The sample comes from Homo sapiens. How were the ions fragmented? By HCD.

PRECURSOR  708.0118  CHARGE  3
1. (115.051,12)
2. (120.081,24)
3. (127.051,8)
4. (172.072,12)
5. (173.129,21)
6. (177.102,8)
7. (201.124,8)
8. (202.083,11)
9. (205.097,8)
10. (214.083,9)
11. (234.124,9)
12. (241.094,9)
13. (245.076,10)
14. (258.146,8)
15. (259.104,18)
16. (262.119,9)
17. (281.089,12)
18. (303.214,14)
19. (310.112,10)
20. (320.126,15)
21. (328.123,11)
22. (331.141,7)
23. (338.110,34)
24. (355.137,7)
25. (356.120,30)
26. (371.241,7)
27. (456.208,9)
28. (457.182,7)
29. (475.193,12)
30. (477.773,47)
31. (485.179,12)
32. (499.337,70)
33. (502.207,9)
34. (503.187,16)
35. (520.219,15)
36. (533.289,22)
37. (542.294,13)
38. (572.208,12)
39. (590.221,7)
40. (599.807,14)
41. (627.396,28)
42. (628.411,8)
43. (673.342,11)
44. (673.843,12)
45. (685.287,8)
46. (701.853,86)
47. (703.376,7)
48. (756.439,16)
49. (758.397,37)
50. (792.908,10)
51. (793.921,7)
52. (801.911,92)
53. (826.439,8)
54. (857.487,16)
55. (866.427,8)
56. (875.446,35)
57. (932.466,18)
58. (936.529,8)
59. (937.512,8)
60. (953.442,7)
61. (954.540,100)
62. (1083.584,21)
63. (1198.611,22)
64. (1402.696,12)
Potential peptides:
  GGGSNFSLGFDEPTEQPVRK (99%)
Formula: C92H140N26O32; Backbone bonds with an ion: 16 of 19; From protein: Jupiter microtubule associated homolog 1 (JPT1, Q9UK76); Precursor neutral mass: 2121.014 Da
Peak annotations:
b2 115.051
imm F 120.081
b3 172.072
int SL-CO 173.129
int GF-CO 177.102
int SL 201.124
int SN 202.083
int GF 205.097
int NF-CO 234.124
b4-H2O 241.094
int DE 245.076
int SLG 258.146
b4 259.104
int NF 262.119
y2 303.214
int GFD 320.126
b5-H2O 355.137
b5-NH3 356.120
int PTEQ 456.208
y8++ 477.773
y4 499.337
b6-H2O 502.207
b6-NH3 503.187
b6 520.219
y9-H2O++ 533.289
y9++ 542.294
b7-NH3 590.221
y10++ 599.807
y5 627.396
y11++ 673.342
y11++ 13C 673.843
y12++ 701.853
y6 756.439
y13++ 758.397
y14-H2O++ 792.908
y14++ 801.911
y7 857.487
y15++ 875.446
y16++ 932.466
y8-H2O 936.529
y8-NH3 937.512
y8 954.540
y9 1083.584
y10 1198.611
y12 1402.696